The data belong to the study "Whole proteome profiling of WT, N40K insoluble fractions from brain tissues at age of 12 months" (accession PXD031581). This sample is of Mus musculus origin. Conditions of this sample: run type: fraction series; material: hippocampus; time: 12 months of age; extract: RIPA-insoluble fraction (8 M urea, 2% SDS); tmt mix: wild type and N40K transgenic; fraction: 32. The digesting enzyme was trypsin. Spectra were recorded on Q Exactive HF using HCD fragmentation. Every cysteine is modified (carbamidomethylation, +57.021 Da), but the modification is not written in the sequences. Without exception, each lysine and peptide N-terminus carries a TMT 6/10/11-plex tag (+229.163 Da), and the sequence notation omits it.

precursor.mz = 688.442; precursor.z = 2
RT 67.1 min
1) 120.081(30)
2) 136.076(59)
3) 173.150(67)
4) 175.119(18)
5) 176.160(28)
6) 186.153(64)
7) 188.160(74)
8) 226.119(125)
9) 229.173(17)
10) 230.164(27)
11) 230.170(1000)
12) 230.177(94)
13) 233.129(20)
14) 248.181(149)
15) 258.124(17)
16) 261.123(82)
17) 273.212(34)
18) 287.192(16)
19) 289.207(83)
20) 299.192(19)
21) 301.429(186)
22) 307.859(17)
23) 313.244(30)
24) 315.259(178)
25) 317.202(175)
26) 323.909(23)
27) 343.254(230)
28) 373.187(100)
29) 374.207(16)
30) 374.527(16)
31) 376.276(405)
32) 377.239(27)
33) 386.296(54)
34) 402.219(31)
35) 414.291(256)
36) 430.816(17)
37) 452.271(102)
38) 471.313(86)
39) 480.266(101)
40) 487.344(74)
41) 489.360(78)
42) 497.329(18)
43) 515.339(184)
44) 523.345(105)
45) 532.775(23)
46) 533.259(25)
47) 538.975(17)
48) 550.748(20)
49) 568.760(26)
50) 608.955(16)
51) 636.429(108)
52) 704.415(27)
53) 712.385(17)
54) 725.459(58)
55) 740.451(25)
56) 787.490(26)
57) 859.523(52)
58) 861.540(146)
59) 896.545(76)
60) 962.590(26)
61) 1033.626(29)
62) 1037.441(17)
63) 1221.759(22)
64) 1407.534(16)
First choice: LATPQFIK 50%; else LATPQFLK 50%
These differ only by I and L, which have the same mass.
Identified fragments, taking the likeliest candidate:
120.08	Imm-F
230.17	cleaved tag
315.26	a(1)
343.25	b(1)
373.19	internal PQF
376.28	y(1)
386.30	a(2)
414.29	b(2)
487.34	a(3)
489.36	y(2)
497.33	b(3)-H2O
515.34	b(3)
636.43	y(3)
740.45	b(5)
861.54	y(5)
962.59	y(6)
1033.63	y(7)